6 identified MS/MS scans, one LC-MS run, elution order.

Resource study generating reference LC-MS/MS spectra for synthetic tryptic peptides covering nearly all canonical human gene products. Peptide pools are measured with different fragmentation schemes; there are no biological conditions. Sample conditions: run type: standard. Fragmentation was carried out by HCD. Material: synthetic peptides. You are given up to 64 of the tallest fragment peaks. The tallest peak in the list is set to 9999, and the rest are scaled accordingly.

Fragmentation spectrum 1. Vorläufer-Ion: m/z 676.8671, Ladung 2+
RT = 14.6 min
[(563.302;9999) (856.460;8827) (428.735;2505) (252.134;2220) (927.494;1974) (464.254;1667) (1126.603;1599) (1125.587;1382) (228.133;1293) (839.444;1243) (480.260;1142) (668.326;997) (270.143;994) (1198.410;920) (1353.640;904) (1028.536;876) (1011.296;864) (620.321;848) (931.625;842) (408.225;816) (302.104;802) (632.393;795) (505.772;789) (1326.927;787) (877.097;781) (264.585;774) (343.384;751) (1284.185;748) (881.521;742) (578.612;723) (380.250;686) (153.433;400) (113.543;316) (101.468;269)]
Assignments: {"y8": 856.460, "y8^2": 428.735, "y9": 927.494, "y9^2": 464.254, "y10": 1028.536, "y11": 1125.587, "y11^2": 563.302, "y12^2": 620.321, "b2": 228.133, "y10-18^2": 505.772, "b4-18": 408.225, "internal PTA-18": 252.134, "internal PTA": 270.143}
Shortlist:
  LNPTAPPSRQGSK (confidence 90%)
PTMs: none; Share of listed intensity explained: 67%; Bonds covered: 5 of 12

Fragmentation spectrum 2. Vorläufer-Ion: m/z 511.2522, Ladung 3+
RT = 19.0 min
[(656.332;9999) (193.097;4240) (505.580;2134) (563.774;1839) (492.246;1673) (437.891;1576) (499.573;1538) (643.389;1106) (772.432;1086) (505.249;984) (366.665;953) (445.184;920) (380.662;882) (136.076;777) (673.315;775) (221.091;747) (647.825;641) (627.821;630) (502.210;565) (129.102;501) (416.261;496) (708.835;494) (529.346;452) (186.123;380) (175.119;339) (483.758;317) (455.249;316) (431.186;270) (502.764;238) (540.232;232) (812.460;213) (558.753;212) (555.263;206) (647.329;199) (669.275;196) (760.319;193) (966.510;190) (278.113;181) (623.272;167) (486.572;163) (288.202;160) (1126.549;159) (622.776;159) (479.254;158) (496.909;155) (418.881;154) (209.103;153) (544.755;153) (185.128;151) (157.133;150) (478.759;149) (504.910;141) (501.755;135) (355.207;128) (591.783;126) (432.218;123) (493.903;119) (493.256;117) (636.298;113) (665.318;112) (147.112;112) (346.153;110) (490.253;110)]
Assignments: {"y1": 175.119, "y2": 288.202, "y3": 416.261, "y4": 529.346, "y5": 643.389, "y6": 772.432, "y7^2": 455.249, "y8": 966.510, "y8^2": 483.758, "y9": 1126.549, "y9^2": 563.774, "y10^2": 627.821, "y10^3": 418.881, "y11^2": 656.332, "y11^3": 437.891, "y12^3": 492.246, "b2": 221.091, "b3": 278.113, "b7": 760.319, "b7^2": 380.662, "b8^2": 445.184, "b9^2": 502.210, "b10^2": 558.753, "b11^2": 622.776, "y9-17^2": 555.263, "y11-18^2": 647.329, "y11-17^2": 647.825, "a2": 193.097, "precursor-18^3": 505.249, "precursor-17^3": 505.580, "internal GK": 186.123, "internal GKC[+57.0215]": 346.153, "Y immonium": 136.076}
Shortlist:
  GYGKC[+57.0215]GHENLQLR (confidence 99%)
PTMs: carbamidomethylation on C5; Share of listed intensity explained: 81%; Bonds covered: 12 of 12

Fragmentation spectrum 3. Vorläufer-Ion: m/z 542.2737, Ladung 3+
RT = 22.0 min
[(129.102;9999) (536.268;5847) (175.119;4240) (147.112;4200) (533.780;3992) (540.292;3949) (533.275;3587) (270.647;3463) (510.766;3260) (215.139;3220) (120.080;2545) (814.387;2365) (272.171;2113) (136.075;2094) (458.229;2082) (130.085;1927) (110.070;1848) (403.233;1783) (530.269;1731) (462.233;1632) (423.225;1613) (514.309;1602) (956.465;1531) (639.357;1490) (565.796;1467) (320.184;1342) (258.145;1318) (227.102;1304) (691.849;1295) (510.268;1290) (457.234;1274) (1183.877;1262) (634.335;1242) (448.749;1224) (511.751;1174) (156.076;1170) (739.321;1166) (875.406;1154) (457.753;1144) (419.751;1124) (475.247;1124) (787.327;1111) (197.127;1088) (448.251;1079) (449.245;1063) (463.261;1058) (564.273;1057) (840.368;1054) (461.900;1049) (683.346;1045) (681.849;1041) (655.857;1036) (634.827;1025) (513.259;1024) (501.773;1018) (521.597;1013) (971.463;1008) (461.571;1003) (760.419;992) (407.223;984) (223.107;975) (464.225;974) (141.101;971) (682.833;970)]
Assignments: {"y1": 175.119, "y3": 403.233, "y4": 540.292, "y4^2": 270.647, "y5": 639.357, "y5^2": 320.184, "y7^2": 419.751, "y9^2": 565.796, "y10^2": 634.335, "y10^3": 423.225, "y11^2": 691.849, "b6": 787.327, "y11-18^2": 682.833, "y11-17^2": 683.346, "b7-18": 840.368, "a2": 215.139, "precursor-18^3": 536.268, "H immonium": 110.070, "Y immonium": 136.075}
Shortlist:
  EIDHYEAKVHLDR (confidence 99%)
PTMs: none; Share of listed intensity explained: 34%; Bonds covered: 8 of 12

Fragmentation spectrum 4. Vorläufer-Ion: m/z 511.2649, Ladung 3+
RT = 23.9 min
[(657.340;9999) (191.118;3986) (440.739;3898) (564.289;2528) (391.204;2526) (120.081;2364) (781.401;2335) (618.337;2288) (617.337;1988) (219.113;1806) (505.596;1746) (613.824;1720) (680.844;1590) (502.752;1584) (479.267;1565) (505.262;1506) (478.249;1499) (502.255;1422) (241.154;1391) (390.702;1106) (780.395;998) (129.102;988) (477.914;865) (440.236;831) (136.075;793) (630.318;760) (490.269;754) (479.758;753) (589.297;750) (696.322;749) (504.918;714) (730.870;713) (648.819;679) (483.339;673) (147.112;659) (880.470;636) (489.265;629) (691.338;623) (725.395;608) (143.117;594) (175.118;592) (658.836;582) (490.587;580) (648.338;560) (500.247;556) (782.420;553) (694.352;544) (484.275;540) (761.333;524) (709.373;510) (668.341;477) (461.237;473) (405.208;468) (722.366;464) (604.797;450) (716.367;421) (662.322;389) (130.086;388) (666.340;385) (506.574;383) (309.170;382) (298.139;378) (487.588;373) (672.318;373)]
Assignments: {"y1": 147.112, "y8^2": 484.275, "y9^2": 564.289, "y10^2": 613.824, "y11^2": 657.340, "y12^2": 730.870, "y12^3": 487.588, "b2": 219.113, "b4": 405.208, "y1-18": 129.102, "y1-17": 130.086, "y11-18^2": 648.338, "y12-17^2": 722.366, "a2": 191.118, "precursor-18^3": 505.262, "F immonium": 120.081, "precursor-18^3 isotope": 505.596}
Shortlist:
  AFSVC[+57.0215]GQLTRHQK (confidence 99%)
PTMs: carbamidomethylation on C5; Share of listed intensity explained: 41%; Bonds covered: 6 of 12

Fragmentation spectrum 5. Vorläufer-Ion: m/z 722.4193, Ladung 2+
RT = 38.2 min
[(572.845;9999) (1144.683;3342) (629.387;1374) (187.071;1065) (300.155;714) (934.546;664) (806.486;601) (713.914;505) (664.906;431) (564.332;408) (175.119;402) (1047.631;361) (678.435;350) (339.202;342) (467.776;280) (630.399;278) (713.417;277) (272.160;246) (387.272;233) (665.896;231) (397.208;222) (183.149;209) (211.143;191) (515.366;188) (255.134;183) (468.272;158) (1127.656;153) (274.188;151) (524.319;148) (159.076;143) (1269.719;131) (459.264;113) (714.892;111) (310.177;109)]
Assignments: {"y1": 175.119, "y2": 274.188, "y3": 387.272, "y4": 515.366, "y5": 678.435, "y6": 806.486, "y7": 934.546, "y7^2": 467.776, "y8": 1047.631, "y8^2": 524.319, "y9": 1144.683, "y9^2": 572.845, "y10^2": 629.387, "y11^2": 664.906, "b2": 187.071, "b3": 300.155, "b4": 397.208, "b11": 1269.719, "y7-17^2": 459.264, "y9-17": 1127.656, "y9-17^2": 564.332, "a2": 159.076, "a3": 272.160, "precursor-18^2": 713.417, "internal LP-28": 183.149, "internal LP": 211.143, "internal PLQ": 339.202}
Shortlist:
  DALPLQQYKLVR (confidence 99%)
PTMs: none; Share of listed intensity explained: 94%; Bonds covered: 11 of 11

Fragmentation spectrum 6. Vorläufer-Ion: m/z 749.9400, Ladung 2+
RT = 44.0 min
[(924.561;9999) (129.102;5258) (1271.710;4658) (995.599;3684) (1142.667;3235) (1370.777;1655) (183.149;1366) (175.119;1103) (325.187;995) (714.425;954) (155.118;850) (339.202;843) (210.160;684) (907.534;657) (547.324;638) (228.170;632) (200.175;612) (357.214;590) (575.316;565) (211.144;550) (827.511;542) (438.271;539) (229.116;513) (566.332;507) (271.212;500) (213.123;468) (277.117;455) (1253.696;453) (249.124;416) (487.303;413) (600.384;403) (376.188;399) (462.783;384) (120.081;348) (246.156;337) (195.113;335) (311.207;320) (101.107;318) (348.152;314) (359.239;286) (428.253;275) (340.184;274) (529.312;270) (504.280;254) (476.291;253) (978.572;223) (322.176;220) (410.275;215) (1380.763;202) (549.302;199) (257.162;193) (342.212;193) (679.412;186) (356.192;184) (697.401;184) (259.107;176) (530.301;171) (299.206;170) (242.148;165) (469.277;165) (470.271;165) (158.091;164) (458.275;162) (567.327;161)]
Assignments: {"y1": 175.119, "y2": 246.156, "y3": 359.239, "y4": 487.303, "y5": 600.384, "y6": 714.425, "y7": 827.511, "y8": 924.561, "y8^2": 462.783, "y9": 995.599, "y10": 1142.667, "y11": 1271.710, "y12": 1370.777, "b2": 228.170, "b3": 357.214, "b4": 504.280, "b5": 575.316, "y1-17": 158.091, "y3-17": 342.212, "y4-17": 470.271, "y6-17": 697.401, "y8-17": 907.534, "y9-17": 978.572, "y11-18": 1253.696, "b2-18": 210.160, "b2-17": 211.144, "b3-18": 339.202, "b3-17": 340.184, "a1": 101.107, "a2": 200.175, "a5": 547.324, "internal VE": 229.116, "internal IQ": 242.148, "internal EF-28": 249.124, "internal EF-18": 259.107, "internal EF": 277.117, "internal PLN": 325.187, "internal EFA": 348.152, "internal NIQ": 356.192, "internal VEF": 376.188, "internal PLNI": 438.271, "internal LNIQ": 469.277, "internal PLNIQ": 566.332, "internal PLNIQL": 679.412, "F immonium": 120.081}
Shortlist:
  KVEFAPLNIQLAR (confidence 99%)
PTMs: none; Share of listed intensity explained: 78%; Bonds covered: 12 of 12